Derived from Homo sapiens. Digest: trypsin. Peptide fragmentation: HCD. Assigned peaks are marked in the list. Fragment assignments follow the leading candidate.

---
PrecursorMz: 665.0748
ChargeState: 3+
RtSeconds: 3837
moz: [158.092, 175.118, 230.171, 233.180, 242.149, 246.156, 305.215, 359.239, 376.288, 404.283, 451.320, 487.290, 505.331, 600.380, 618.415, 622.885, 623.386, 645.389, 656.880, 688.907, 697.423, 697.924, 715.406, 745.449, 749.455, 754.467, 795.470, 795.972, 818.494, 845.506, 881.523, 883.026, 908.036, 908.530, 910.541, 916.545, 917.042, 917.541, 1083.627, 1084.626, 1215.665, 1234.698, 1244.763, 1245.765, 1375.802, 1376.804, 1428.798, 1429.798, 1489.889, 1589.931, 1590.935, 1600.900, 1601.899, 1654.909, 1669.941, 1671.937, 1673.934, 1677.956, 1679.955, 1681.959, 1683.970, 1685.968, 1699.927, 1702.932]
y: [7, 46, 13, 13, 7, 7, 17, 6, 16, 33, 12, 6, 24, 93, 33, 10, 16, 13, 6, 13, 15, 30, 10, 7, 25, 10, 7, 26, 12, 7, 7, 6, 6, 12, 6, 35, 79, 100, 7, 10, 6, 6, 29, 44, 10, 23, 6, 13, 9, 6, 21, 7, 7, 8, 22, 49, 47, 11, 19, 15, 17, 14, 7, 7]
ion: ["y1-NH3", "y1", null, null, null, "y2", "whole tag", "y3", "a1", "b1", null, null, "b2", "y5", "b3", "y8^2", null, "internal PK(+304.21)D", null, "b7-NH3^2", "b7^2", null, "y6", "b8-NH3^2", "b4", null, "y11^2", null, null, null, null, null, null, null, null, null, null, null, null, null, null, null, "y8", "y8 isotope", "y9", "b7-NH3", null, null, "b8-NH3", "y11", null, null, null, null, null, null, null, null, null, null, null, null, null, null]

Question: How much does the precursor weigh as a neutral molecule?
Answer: Subtract 1.00728 from the m/z and multiply the result by 3: 1992.203 Da.

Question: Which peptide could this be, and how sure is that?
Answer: (+304.21)-VTIMPK(+304.21)DIQLAR
Confidence: secure

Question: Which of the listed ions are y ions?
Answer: y1, y2, y3, y5, y6, y8, y9 and y11.